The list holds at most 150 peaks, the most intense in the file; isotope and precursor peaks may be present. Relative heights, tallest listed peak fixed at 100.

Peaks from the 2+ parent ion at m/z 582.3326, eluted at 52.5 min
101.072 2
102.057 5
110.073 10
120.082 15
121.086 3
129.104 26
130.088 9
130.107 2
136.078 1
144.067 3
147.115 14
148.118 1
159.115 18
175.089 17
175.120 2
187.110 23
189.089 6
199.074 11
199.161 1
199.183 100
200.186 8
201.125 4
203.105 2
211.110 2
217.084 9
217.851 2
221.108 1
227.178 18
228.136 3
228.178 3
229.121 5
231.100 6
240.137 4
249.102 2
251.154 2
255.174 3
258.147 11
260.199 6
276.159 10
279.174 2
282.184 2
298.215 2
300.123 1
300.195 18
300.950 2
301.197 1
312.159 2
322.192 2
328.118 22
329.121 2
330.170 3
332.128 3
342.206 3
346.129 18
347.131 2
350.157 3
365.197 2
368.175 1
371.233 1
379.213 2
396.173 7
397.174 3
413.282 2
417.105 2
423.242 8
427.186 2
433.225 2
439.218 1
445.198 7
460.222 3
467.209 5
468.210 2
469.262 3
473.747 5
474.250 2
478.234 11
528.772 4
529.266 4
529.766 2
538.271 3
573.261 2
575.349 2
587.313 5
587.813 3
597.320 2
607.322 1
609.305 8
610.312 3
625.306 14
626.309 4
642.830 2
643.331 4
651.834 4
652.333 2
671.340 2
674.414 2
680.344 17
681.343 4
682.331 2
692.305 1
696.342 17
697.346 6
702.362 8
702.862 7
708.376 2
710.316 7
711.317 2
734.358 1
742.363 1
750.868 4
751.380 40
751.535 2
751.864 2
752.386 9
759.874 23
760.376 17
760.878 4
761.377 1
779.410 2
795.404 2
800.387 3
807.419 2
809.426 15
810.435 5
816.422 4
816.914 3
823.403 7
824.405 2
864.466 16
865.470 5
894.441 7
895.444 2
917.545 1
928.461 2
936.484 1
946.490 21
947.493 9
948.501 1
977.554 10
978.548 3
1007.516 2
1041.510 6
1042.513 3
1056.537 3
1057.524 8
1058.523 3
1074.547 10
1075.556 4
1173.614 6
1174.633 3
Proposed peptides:
* SVLLAAADTFR (prob. 0.99)
Mods: none
Elemental formula: C52H86N14O16
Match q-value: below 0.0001
Residues the ladder does not order: S1-V2
Matched peaks: 751.38 y7, 187.11 b2, 300.20 b3, 159.12 a2, 680.34 y6, 864.47 y8, 120.08 immonium F, 977.55 y9, 752.39 y7+i, 609.31 y5, 423.24 y3, 865.47 y8+i, 681.34 y6+i, 538.27 y4, 121.09 immonium F+i, 610.31 y5+i, 175.12 y1, 413.28 b4, 322.19 y2, 298.22 internal LLA, 282.18 b3-H2O, 734.36 y7-NH3, 301.20 b3+i

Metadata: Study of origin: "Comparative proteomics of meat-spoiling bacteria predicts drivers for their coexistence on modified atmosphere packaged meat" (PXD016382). Sample conditions: material: bacterial cells; medium: meat simulation medium; time: exponential growth phase. The digest was prepared with trypsin. Fragment spectra were generated by HCD and measured on Q Exactive HF-X.